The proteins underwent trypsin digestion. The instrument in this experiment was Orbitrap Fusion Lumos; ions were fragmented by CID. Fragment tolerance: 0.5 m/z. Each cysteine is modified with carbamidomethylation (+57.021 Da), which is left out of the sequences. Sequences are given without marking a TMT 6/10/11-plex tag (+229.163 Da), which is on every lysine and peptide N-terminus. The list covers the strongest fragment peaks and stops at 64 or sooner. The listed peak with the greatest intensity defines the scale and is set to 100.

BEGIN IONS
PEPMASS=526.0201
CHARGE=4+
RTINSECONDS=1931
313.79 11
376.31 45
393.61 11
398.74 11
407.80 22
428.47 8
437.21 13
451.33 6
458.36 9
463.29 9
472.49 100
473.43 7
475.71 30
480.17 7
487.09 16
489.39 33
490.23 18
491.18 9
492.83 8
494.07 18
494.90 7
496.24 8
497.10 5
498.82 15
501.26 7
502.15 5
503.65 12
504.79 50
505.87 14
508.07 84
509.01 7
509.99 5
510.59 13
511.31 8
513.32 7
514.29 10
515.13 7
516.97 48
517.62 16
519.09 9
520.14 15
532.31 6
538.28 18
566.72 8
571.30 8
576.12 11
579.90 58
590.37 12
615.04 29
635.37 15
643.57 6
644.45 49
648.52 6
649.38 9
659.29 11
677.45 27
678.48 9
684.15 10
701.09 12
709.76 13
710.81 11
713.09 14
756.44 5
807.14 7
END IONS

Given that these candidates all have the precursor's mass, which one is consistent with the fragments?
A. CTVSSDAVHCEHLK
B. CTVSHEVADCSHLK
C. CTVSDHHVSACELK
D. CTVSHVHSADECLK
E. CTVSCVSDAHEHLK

Answer: B

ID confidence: 99%
Peak annotations: 376.31 y1; 407.80 b5²⁺; 463.29 a2; 472.49 b6²⁺; 475.71 y10³⁺; 489.39 y2; 504.79 y11³⁺; 579.90 y8²⁺; 590.37 b3; 615.04 b9²⁺; 644.45 y9²⁺; 659.29 b4-H2O; 677.45 b4; 678.48 b4+i; 713.09 y10²⁺; 756.44 y11²⁺; 807.14 b12²⁺